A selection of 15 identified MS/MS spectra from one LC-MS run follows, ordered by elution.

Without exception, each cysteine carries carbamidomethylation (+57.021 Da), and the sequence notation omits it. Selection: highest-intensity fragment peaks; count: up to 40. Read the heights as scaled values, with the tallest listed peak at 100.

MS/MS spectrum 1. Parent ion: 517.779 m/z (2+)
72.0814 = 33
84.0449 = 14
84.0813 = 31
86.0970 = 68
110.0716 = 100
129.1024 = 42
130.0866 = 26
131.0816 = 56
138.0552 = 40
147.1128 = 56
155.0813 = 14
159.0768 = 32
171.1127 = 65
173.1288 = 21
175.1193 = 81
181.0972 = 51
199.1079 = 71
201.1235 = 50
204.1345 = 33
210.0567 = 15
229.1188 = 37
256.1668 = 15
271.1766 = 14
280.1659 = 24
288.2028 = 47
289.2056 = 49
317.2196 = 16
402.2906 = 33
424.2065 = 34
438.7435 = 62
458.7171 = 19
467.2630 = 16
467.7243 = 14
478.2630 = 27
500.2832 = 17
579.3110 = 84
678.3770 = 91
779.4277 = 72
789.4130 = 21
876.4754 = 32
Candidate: SAPTVTTTTR
Reliability: confident
Next best: none found
Mods: none; Molecular formula: C42H75N13O17; Backbone bonds with an ion: 6 of 9; Source protein: Probable endochitinase (cht-1, Q11174); Taxon: Caenorhabditis elegans
Fragment annotation: 175.12 = y1+ +R; 478.26 = y4+ +TTT; 579.31 = y5+ +T; 678.38 = y6+ +V; 779.43 = y7+ +T; 876.48 = y8+ +P; 438.74 = y8++; 159.08 = b2+ +SA; 131.08 = a2+; 72.08 = immonium V

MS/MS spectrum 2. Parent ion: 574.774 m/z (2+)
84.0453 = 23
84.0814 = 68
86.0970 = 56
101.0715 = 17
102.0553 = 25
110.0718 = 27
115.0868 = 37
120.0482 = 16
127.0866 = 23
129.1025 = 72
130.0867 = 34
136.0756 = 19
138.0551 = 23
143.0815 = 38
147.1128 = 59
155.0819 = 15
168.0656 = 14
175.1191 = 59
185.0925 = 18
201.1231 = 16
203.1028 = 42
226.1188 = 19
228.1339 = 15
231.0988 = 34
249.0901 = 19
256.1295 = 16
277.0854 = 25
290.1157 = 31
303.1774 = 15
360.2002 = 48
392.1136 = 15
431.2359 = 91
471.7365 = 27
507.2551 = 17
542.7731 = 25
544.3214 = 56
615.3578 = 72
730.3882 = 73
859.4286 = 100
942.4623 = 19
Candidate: AAM[+15.9949]EDALAGQR
Reliability: confident
Next best: none found
Mods: oxidation on M3; Molecular formula: C45H77N15O18S; Backbone bonds with an ion: 9 of 10; Source protein: Non-muscle myosin heavy chain II (nmy-2, Q22869); Taxon: Caenorhabditis elegans
Fragment annotation: 175.12 = y1+ +R; 303.18 = y2+ +Q; 360.20 = y3+ +G; 431.24 = y4+ +A; 544.32 = y5+ +L; 615.36 = y6+ +A; 730.39 = y7+ +D; 859.43 = y8+ +E; 143.08 = b2+ +AA; 290.12 = b3+ +M[+15.9949]; 942.46 = y9-CH4SO+; 226.12 = b3-CH4SO+; 115.09 = a2+; 542.77 = precursor-CH4SO++; 249.09 = int. M[+15.9949]E-CO; 277.09 = int. M[+15.9949]E; 392.11 = int. M[+15.9949]ED; 84.05 = immonium E-H2O; 86.10 = immonium L/I; 101.07 = immonium Q; 102.06 = immonium E

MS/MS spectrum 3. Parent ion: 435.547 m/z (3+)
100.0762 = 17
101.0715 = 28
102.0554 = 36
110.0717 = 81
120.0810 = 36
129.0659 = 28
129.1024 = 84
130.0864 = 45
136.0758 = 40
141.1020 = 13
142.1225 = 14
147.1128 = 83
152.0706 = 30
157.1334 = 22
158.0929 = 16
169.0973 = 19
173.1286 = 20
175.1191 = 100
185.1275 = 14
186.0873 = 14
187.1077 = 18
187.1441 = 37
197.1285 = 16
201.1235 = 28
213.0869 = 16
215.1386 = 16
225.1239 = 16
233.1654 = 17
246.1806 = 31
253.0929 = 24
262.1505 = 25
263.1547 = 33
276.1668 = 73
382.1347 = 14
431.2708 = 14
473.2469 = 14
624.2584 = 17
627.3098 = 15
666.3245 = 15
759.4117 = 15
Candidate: LTSAEHFQDTR
Reliability: fairly confident
Next best: none found
Mods: none; Molecular formula: C55H85N17O20; Backbone bonds with an ion: 4 of 10; Source protein: NADPH-dependent diflavin oxidoreductase 1 (fre-1, M1ZMI3); Taxon: Caenorhabditis elegans
Fragment annotation: 175.12 = y1+ +R; 276.17 = y2+ +T; 666.32 = y5+ +FQD; 215.14 = b2+ +LT; 158.09 = y1-NH3+; 197.13 = b2-H2O+; 187.14 = a2+; 101.07 = immonium Q; 102.06 = immonium E; 110.07 = immonium H; 120.08 = immonium F

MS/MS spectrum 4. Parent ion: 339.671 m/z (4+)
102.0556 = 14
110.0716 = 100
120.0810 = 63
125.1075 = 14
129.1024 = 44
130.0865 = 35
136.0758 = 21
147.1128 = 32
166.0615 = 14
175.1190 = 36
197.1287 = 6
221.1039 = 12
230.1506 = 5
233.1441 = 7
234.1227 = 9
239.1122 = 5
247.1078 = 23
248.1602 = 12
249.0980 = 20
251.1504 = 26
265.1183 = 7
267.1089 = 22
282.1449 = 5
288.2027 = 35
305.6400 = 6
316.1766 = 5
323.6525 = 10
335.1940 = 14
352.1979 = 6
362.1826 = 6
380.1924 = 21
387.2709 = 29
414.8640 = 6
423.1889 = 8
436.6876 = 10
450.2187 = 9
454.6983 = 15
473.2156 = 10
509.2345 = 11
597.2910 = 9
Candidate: IHEIEHFDSTK
Reliability: confident
Next best: none found
Mods: none; Molecular formula: C60H90N16O20; Backbone bonds with an ion: 8 of 10; Source protein: Thymosin beta (tth-1, O17389); Taxon: Caenorhabditis elegans
Fragment annotation: 147.11 = y1+ +K; 248.16 = y2+ +T; 335.19 = y3+ +S; 450.22 = y4+ +D; 597.29 = y5+ +F; 414.86 = y10+++; 251.15 = b2+ +IH; 380.19 = b3+ +E; 129.10 = y1-H2O+; 130.09 = y1-NH3+; 230.15 = y2-H2O+; 423.19 = y7-H2O++; 362.18 = b3-H2O+; 352.20 = a3+; 239.11 = int. HE-CO; 249.10 = int. HE-H2O; 267.11 = int. HE; 509.23 = int. HEIE; 102.06 = immonium E; 110.07 = immonium H; 120.08 = immonium F

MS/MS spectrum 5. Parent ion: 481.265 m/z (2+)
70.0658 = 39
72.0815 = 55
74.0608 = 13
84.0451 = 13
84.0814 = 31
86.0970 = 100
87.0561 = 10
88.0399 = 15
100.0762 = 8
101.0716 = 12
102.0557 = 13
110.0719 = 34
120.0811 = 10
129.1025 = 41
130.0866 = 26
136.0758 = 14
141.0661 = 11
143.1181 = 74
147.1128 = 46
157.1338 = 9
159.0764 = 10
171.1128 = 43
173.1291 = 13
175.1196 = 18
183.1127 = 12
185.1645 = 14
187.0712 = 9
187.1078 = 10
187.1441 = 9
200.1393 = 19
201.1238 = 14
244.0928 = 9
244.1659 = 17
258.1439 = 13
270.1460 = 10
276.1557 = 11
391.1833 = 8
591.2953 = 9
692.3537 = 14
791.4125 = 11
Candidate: AVVTSIDEK
Reliability: confident
Next best: none found
Mods: none; Molecular formula: C41H72N10O16; Backbone bonds with an ion: 6 of 8; Source protein: FHA domain-containing protein (C49A9.9, Q9BKP7); Taxon: Caenorhabditis elegans
Fragment annotation: 147.11 = y1+ +K; 276.16 = y2+ +E; 391.18 = y3+ +D; 591.30 = y5+ +SI; 692.35 = y6+ +T; 791.41 = y7+ +V; 171.11 = b2+ +AV; 129.10 = y1-H2O+; 130.09 = y1-NH3+; 258.14 = y2-H2O+; 143.12 = a2+; 173.13 = int. VT-CO; 183.11 = int. VT-H2O; 201.12 = int. VT; 72.08 = immonium V; 74.06 = immonium T; 84.05 = immonium E-H2O; 84.08 = immonium K-NH3; 86.10 = immonium L/I; 88.04 = immonium D; 102.06 = immonium E

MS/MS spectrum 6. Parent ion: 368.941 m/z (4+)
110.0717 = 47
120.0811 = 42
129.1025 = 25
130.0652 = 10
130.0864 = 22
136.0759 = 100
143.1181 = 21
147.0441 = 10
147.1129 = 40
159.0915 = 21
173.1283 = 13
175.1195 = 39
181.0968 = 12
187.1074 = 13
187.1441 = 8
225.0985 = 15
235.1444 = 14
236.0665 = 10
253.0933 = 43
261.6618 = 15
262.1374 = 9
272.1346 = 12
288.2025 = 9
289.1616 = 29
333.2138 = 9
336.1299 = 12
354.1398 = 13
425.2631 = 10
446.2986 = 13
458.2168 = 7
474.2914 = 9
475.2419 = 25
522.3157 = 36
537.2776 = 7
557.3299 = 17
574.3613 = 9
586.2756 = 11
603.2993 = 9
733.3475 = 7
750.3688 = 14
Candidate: M[+15.9949]HHDVTTIPHLR
Reliability: fairly confident
Next best: none found
Mods: oxidation on M1; Molecular formula: C63H101N21O18S; Backbone bonds with an ion: 4 of 11; Source protein: Alternative N-terminal open reading frame of ZYX-1 (azyx-1, A0A9J5HVW4); Taxon: Caenorhabditis elegans
Fragment annotation: 175.12 = y1+ +R; 288.20 = y2+ +L; 425.26 = y3+ +H; 522.32 = y4+ +P; 261.66 = y4++; 110.07 = immonium H
Another precursor seems to contribute: TDHFQWNR (3+), giving 289.16 = y2+; 354.14 = b3+; 475.24 = y3+; 603.30 = y4+; 750.37 = y5+

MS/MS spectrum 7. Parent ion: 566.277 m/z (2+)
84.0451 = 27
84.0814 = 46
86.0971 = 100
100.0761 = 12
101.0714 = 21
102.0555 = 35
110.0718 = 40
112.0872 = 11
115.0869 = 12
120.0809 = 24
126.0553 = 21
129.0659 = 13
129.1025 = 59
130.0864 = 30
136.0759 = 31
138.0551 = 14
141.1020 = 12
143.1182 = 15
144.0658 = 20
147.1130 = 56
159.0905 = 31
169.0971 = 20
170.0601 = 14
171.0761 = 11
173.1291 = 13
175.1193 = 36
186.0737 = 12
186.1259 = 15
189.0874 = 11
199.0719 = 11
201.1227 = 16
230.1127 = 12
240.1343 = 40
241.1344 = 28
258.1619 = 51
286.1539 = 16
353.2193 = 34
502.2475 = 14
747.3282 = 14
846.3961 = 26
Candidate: WVVDDNQQK
Reliability: fairly confident
Next best: none found
Mods: none; Molecular formula: C49H74N14O17; Backbone bonds with an ion: 3 of 8; Source protein: 5'-AMP-activated protein kinase subunit beta-1 (aakb-1, Q9XUY2); Taxon: Caenorhabditis elegans
Fragment annotation: 147.11 = y1+ +K; 747.33 = y6+; 846.40 = y7+ +V; 286.15 = b2+ +WV; 129.10 = y1-H2O+; 130.09 = y1-NH3+; 258.16 = a2+; 84.05 = immonium Q-NH3; 84.08 = immonium K-NH3; 101.07 = immonium Q; 159.09 = immonium W

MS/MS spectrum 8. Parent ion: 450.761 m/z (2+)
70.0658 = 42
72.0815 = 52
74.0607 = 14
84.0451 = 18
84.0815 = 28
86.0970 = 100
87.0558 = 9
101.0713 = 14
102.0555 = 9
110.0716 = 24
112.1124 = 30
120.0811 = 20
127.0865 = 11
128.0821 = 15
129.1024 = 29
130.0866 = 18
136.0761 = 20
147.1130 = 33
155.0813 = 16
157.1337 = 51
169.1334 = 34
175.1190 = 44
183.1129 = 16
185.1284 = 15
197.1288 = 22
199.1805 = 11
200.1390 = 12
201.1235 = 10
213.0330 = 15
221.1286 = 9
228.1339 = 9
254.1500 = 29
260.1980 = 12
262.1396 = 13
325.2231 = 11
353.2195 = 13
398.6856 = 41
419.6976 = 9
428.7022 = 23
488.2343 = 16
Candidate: QVAINDLK
Reliability: fairly confident
Next best: none found
Mods: none; Molecular formula: C39H69N11O13; Backbone bonds with an ion: 3 of 7; Source protein: Serrate RNA effector molecule homolog (srrt-1, Q966L5); Taxon: Caenorhabditis elegans
Fragment annotation: 147.11 = y1+ +K; 260.20 = y2+ +L; 228.13 = b2+ +QV; 129.10 = y1-H2O+; 130.09 = y1-NH3+; 101.07 = a1+; 200.14 = a2+; 72.08 = immonium V; 84.05 = immonium Q-NH3; 84.08 = immonium K-NH3; 86.10 = immonium L/I; 87.06 = immonium N

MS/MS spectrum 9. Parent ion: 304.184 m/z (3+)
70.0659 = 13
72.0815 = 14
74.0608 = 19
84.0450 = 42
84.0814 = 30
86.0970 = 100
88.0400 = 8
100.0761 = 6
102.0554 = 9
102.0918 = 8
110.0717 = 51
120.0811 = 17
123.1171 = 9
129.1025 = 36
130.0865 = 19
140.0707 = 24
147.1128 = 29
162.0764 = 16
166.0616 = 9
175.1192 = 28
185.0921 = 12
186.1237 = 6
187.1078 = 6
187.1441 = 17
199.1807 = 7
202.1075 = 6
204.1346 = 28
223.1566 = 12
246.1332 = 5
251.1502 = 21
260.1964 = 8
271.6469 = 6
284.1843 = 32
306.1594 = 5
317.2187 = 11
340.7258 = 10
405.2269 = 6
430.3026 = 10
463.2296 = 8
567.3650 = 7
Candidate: ETIHLLGK
Reliability: confident
Next best: none found
Mods: none; Molecular formula: C41H71N11O12; Backbone bonds with an ion: 6 of 7; Source protein: K Homology domain-containing protein (vgln-1, Q17832); Taxon: Caenorhabditis elegans
Fragment annotation: 147.11 = y1+ +K; 74.06 = y1++; 204.13 = y2+ +G; 317.22 = y3+ +L; 430.30 = y4+ +L; 567.37 = y5+ +H; 284.18 = y5++; 340.73 = y6++ +I; 129.10 = y1-H2O+; 130.09 = y1-NH3+; 186.12 = y2-H2O+; 187.11 = y2-NH3+; 463.23 = b4-H2O+; 102.06 = a1+; 223.16 = int. IH-CO; 251.15 = int. IH; 84.05 = immonium E-H2O; 84.08 = immonium K-NH3; 86.10 = immonium L/I; 110.07 = immonium H

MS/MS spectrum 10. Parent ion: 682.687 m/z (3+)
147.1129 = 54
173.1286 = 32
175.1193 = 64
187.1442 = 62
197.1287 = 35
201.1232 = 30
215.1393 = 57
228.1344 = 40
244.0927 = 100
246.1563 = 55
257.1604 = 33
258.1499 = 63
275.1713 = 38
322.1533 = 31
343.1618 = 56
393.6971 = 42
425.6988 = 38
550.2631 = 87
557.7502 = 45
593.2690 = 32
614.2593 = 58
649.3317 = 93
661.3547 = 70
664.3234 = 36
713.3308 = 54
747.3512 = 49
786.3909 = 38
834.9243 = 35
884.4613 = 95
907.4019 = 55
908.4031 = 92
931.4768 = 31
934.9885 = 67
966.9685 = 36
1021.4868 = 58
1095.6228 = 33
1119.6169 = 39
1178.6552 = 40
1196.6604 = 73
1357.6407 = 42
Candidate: LTVEARPSVAATHVYEM[+15.9949]R
Reliability: fairly confident
Next best: none found
Mods: oxidation on M17; Molecular formula: C88H144N26O28S; Backbone bonds with an ion: 8 of 17
Fragment annotation: 175.12 = y1+ +R; 322.15 = y2+ +M[+15.9949]; 614.26 = y4+ +YE; 713.33 = y5+ +V; 425.70 = y6++ +H; 966.97 = y17++; 215.14 = b2+ +LT; 1095.62 = b11+; 1196.66 = b12+ +T; 550.26 = y4-CH4SO+; 649.33 = y5-CH4SO+; 786.39 = y6-CH4SO+; 393.70 = y6-CH4SO++; 934.99 = y17-CH4SO++; 197.13 = b2-H2O+; 1178.66 = b12-H2O+; 187.14 = a2+; 661.35 = precursor-CH4SO+++

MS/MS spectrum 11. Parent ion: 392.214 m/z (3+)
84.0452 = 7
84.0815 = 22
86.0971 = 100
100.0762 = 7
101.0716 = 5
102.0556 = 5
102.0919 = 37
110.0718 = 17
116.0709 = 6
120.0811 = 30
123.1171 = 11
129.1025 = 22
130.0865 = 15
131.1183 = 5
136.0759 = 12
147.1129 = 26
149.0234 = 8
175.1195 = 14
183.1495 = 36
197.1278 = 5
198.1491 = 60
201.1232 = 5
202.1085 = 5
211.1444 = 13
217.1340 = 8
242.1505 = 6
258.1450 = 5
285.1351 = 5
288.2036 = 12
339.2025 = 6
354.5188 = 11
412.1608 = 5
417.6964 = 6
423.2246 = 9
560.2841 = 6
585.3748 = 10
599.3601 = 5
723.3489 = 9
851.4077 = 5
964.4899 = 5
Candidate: LPLQYHFEK
Reliability: confident
Next best: none found
Mods: none; Molecular formula: C57H83N13O14; Backbone bonds with an ion: 7 of 8; Source protein: Heparan sulfate 2-O-sulfotransferase hst-2 (hst-2, O17645); Taxon: Caenorhabditis elegans
Fragment annotation: 147.11 = y1+ +K; 423.22 = y3+ +FE; 560.28 = y4+ +H; 723.35 = y5+ +Y; 851.41 = y6+ +Q; 964.49 = y7+ +L; 354.52 = y8+++ +P; 211.14 = b2+ +LP; 129.10 = y1-H2O+; 130.09 = y1-NH3+; 258.15 = y2-H2O+; 417.70 = y6-NH3++; 183.15 = a2+; 242.15 = int. LQ; 285.14 = int. HF; 339.20 = int. PLQ; 84.05 = immonium E-H2O; 84.08 = immonium K-NH3; 86.10 = immonium L/I; 101.07 = immonium Q; 102.06 = immonium E; 110.07 = immonium H; 120.08 = immonium F; 136.08 = immonium Y

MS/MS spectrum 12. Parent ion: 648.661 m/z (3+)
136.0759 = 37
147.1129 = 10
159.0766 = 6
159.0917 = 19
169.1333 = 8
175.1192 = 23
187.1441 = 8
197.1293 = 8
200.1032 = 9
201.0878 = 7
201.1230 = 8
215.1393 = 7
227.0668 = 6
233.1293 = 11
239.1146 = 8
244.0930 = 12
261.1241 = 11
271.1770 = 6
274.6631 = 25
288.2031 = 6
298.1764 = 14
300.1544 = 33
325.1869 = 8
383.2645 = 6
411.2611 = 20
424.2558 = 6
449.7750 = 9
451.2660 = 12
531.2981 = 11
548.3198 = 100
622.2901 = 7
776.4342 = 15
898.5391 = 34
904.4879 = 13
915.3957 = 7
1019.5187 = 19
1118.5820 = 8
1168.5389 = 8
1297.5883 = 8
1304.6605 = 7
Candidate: SGTGVTHWVDGAEVPYLR
Reliability: confident
Next best: none found
Mods: none; Molecular formula: C87H130N24O27; Backbone bonds with an ion: 10 of 17; Source protein: Chitinase-like protein C25A8.4 (cht-3, Q18143); Taxon: Caenorhabditis elegans
Fragment annotation: 175.12 = y1+ +R; 288.20 = y2+ +L; 451.27 = y3+ +Y; 548.32 = y4+ +P; 274.66 = y4++; 776.43 = y6+ +EV; 904.49 = y8+ +GA; 1019.52 = y9+ +D; 1118.58 = y10+ +V; 1304.66 = y11+ +W; 1168.54 = b12+; 1297.59 = b13+ +E; 271.18 = y2-NH3+; 531.30 = y4-NH3+; 622.29 = b7-H2O+; 159.08 = int. GT; 169.13 = int. VP-CO; 197.13 = int. VP; 201.09 = int. AE; 201.12 = int. VT; 233.13 = int. PY-CO; 239.11 = int. TH; 244.09 = int. DGA; 261.12 = int. PY; 300.15 = int. AEV; 136.08 = immonium Y; 159.09 = immonium W

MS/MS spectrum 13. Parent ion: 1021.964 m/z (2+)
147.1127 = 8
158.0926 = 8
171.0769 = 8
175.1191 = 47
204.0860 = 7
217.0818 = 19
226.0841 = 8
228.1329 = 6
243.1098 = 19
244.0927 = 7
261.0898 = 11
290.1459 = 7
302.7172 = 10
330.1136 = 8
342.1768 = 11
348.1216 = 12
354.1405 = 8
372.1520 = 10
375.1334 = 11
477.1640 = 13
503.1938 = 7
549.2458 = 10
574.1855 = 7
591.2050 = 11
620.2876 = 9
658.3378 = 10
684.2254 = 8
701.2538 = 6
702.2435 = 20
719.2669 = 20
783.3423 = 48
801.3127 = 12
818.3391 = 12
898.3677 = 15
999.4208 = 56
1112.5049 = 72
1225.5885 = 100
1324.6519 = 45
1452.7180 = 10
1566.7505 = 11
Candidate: TDMENQVIITDYAQMDR
Reliability: confident
Next best: none found
Mods: none; Molecular formula: C84H135N23O32S2; Backbone bonds with an ion: 14 of 16; Source protein: T-complex protein 1 subunit delta (cct-4, P47208); Taxon: Caenorhabditis elegans
Fragment annotation: 175.12 = y1+ +R; 290.15 = y2+ +D; 549.25 = y4+ +QM; 620.29 = y5+ +A; 783.34 = y6+ +Y; 898.37 = y7+ +D; 999.42 = y8+ +T; 1112.50 = y9+ +I; 1225.59 = y10+ +I; 1324.65 = y11+ +V; 1452.72 = y12+ +Q; 1566.75 = y13+ +N; 217.08 = b2+ +TD; 348.12 = b3+ +M; 477.16 = b4+ +E; 591.21 = b5+ +N; 719.27 = b6+ +Q; 818.34 = b7+ +V; 158.09 = y1-NH3+; 330.11 = b3-H2O+; 574.19 = b5-NH3+; 701.25 = b6-H2O+; 702.24 = b6-NH3+; 801.31 = b7-NH3+; 226.08 = int. EN-H2O; 228.13 = int. QV; 243.11 = int. NQ; 244.09 = int. EN; 261.09 = int. ME; 342.18 = int. NQV; 354.14 = int. ENQ-H2O; 372.15 = int. ENQ; 375.13 = int. MEN; 503.19 = int. MENQ

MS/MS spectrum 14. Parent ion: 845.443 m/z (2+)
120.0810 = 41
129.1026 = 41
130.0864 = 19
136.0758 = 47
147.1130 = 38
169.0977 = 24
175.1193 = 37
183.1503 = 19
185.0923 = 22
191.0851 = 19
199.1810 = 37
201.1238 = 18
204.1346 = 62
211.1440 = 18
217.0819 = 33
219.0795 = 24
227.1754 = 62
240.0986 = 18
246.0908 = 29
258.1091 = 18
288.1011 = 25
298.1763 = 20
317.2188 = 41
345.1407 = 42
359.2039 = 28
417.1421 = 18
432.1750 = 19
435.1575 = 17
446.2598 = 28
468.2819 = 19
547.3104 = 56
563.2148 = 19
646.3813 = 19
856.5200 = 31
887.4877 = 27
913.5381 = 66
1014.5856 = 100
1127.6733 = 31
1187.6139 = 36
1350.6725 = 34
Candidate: MSSEQLTGPLVTEIGK
Reliability: confident
Next best: none found
Mods: none; Molecular formula: C72H124N18O26S; Backbone bonds with an ion: 12 of 15; Source protein: Apoptosis-linked gene 2-interacting protein X 1 (alx-1, P34552); Taxon: Caenorhabditis elegans
Fragment annotation: 147.11 = y1+ +K; 204.13 = y2+ +G; 317.22 = y3+ +I; 446.26 = y4+ +E; 547.31 = y5+ +T; 646.38 = y6+ +V; 856.52 = y8+ +PL; 913.54 = y9+ +G; 1014.59 = y10+ +T; 1127.67 = y11+ +L; 219.08 = b2+ +MS; 435.16 = b4+ +SE; 563.21 = b5+ +Q; 129.10 = y1-H2O+; 130.09 = y1-NH3+; 288.10 = b3-H2O+; 417.14 = b4-H2O+; 191.09 = a2+; 183.15 = int. PL-CO; 201.12 = int. VT; 211.14 = int. PL; 217.08 = int. SE; 240.10 = int. EQ-H2O; 258.11 = int. EQ; 345.14 = int. SEQ; 432.18 = int. SSEQ

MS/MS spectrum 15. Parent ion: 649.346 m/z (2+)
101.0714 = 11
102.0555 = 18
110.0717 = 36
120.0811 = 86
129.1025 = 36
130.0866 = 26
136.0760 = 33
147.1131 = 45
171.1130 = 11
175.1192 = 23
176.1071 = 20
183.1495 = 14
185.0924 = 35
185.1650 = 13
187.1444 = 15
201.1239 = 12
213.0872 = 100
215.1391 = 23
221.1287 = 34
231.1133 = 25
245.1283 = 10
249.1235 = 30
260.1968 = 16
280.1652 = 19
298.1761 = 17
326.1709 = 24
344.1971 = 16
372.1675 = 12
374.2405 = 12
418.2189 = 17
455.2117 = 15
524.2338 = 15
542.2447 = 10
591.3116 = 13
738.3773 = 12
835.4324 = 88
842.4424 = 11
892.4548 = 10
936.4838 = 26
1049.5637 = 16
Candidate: FTITPFLSSER
Reliability: confident
Next best: none found
Mods: none; Molecular formula: C60H92N14O18; Backbone bonds with an ion: 6 of 10; Source protein: Galectin (lec-12, Q5ZR27); Taxon: Caenorhabditis elegans
Fragment annotation: 175.12 = y1+ +R; 591.31 = y5+; 738.38 = y6+ +F; 835.43 = y7+ +P; 418.22 = y7++; 936.48 = y8+ +T; 1049.56 = y9+ +I; 249.12 = b2+ +FT; 231.11 = b2-H2O+; 344.20 = b3-H2O+; 221.13 = a2+; 102.06 = immonium E; 120.08 = immonium F

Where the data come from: Species listed for the study: Caenorhabditis elegans and Homo sapiens. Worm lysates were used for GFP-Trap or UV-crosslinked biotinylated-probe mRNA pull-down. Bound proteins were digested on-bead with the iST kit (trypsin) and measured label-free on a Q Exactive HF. Digestion of the proteins employed trypsin. Instrument: Q Exactive HF, HCD.